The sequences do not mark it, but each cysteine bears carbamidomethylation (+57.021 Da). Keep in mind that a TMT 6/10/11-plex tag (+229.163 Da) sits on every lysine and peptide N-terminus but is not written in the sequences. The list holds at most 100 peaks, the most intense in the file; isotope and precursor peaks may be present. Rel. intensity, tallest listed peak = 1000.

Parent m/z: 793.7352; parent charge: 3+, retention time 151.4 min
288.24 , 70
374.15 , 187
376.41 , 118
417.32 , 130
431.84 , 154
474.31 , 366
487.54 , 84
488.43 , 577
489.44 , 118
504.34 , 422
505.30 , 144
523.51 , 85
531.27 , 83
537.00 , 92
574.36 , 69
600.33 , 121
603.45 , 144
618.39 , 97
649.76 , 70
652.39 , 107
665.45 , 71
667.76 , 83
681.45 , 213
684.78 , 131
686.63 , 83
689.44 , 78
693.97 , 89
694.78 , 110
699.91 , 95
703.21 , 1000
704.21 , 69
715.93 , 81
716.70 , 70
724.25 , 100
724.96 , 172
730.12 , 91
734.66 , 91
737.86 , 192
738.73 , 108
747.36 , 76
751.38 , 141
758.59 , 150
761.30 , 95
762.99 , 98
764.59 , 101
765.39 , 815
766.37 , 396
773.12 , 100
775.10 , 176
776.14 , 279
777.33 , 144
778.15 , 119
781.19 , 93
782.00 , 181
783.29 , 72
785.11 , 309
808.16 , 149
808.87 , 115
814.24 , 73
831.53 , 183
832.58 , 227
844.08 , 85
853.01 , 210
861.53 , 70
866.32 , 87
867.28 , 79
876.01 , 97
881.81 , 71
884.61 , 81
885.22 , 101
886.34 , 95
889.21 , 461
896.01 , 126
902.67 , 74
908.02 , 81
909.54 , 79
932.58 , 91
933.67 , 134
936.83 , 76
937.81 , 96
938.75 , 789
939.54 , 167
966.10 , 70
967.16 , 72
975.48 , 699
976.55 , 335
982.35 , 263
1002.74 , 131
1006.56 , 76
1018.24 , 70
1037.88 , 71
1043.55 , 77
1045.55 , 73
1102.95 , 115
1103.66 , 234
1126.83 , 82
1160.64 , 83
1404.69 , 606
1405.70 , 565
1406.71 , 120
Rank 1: DDASM[Oxidation]PLPFDLTDIVSELR
Est. probability: 0.99
Modified residues: oxidation on M5 | Calculated monoisotopic mass: 2378.1878 Da | Matched intensity: 53% | Bond coverage: 14 of 18 | Observed mass: 2378.184 Da
Identified fragments:
y2	288.24
y3	417.32
b7^2	488.43
y4	504.34
y4 13C	505.30
y9^2	523.51
b3	531.27
b4-H2O	600.33
y5	603.45
b4	618.39
b10^2	667.76
y12^2	703.21
b5-H2O	747.36
b5	765.39
b5 13C	766.37
b12^2	775.10
y14^2	808.16
y7	831.53
b13^2	832.58
y15^2	881.81
b14^2	889.21
y8	932.58
b15^2	938.75
b7	975.48
b7 13C	976.55
b16^2	982.35
y18^2	1018.24
y9	1045.55
y10	1160.64
y12	1404.69
y12 13C	1405.70

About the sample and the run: The sample comes from Homo sapiens. The protein sample was treated with trypsin for digestion. These are CID spectra acquired on Orbitrap Fusion Lumos. MS2 resolution: low (0.5 m/z tolerance).